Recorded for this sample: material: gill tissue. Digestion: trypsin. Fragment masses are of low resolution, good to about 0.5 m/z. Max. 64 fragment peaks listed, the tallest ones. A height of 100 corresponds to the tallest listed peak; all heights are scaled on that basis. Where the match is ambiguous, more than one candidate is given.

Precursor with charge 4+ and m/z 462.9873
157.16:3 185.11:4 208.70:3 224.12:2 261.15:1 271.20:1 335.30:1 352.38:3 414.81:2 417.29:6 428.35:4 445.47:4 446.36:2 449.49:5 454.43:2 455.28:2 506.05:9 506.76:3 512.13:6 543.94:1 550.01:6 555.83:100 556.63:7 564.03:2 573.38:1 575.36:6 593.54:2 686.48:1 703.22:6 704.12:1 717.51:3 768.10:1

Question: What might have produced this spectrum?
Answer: {"ALMEYDNDLRPDLRK": 0.99}

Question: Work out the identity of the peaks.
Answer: 208.70 y3++, 449.49 y7++, 506.76 y8++, 512.13 y12+++, 555.83 y13+++, 185.11 b2+, 717.51 b12++, 506.05 y12-H2O+++, 157.16 a2+, 417.29 a4+

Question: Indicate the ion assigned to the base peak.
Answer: Peak m/z 555.83 -> y13+++: the last 13 residues (MEYDNDLRPDLRK), charge 3+.